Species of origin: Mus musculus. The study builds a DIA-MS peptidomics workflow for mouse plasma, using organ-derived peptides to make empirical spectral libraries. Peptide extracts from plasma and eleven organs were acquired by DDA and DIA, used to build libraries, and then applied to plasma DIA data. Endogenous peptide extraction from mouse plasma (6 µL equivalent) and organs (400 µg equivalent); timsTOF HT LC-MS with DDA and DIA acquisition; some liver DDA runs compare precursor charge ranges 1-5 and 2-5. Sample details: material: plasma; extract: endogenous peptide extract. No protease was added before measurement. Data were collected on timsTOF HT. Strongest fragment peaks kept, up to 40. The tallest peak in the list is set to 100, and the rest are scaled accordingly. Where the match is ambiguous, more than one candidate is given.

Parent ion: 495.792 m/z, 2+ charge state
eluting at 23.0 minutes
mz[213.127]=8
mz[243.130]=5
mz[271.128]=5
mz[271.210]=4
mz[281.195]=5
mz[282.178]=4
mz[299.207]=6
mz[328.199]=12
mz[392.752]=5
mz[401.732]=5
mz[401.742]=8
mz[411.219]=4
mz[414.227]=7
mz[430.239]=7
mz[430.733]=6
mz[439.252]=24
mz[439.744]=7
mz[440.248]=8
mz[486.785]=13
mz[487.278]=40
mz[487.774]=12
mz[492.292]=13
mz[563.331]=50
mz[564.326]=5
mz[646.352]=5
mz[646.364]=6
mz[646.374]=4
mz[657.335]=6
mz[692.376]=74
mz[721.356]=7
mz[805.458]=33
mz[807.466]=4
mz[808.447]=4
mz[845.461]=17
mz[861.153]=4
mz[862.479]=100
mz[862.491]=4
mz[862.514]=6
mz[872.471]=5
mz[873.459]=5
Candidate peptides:
* KGLEAFRGL - 0.99
PTMs: none | Share of listed intensity explained: 71% | Cleavages seen: 8 of 8 | Protein: Hydroxymethylglutaryl-CoA synthase, mitochondrial (Hmgcs2, P54869) | Position in protein: 333-341 | Taxon: Mus musculus | Precursor neutral mass: 989.569 Da
Ion assignments: 492.292 -> y(4), 563.331 -> y(5), 692.376 -> y(6), 805.458 -> y(7), 862.479 -> y(8), 299.207 -> b(3), 646.352 -> b(6), 401.732 -> b(7)++, 430.239 -> b(8)++, 328.199 -> y(3)-NH3, 845.461 -> y(8)-NH3, 281.195 -> b(3)-H2O, 282.178 -> b(3)-NH3, 411.219 -> b(4)-NH3, 271.210 -> a(3), 486.785 -> parent-H2O++, 487.278 -> parent-NH3++